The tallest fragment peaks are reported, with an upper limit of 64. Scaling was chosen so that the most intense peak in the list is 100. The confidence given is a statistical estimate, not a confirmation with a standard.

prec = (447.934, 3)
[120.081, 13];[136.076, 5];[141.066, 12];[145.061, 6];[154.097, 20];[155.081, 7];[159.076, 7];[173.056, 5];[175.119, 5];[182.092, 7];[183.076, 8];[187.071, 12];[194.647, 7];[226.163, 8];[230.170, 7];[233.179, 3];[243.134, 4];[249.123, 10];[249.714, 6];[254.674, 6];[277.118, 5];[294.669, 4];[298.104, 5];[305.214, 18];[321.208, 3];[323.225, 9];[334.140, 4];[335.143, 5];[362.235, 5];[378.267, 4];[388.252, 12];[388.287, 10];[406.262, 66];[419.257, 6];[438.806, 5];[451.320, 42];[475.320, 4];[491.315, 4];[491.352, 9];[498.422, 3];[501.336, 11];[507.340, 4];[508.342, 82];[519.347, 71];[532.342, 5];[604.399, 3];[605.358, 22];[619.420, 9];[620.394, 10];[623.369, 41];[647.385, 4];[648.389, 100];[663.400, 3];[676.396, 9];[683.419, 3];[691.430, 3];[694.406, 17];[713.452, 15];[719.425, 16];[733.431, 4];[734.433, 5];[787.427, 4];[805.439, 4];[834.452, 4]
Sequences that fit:
  [+304.2071]-TIEAN[+0.9840]GK[+304.2071] 0.99
Modified residues: a TMTpro tag on the N-terminus, deamidation on N5 and a TMTpro tag on K7 | Bonds covered: 6 of 6 | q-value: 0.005 | Protein match: Dihydropyrimidinase-related protein 3 (Dpysl3, Q62188) | Organism: Mus musculus | Stretches of unproven order: none
Fragment annotation: 145.061 internal N[+0.9840]G-28, 159.076 internal AN[+0.9840]-28, 173.056 internal N[+0.9840]G, 187.071 internal AN[+0.9840], 226.163 y1^2+, 243.134 internal IE, 254.674 y2^2+, 305.214 tag ion, 378.267 a1, 406.262 b1, 451.320 y1, 491.315 y2-17, 491.352 a2, 501.336 b2-18, 508.342 y2, 519.347 b2, 605.358 y3-18, 620.394 a3, 623.369 y3, 648.389 b3, 676.396 y4-18, 691.430 a4, 694.406 y4, 719.425 b4, 805.439 y5-18, 834.452 b5

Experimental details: Material from Mus musculus was analysed. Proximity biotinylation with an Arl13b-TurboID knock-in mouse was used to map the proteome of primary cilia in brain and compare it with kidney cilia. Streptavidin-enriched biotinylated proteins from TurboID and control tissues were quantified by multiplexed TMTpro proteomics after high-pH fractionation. The sample: extract: streptavidin-enriched biotinylated proteins; fraction: fraction 4. The protease here was trypsin. Fragmentation mode: HCD.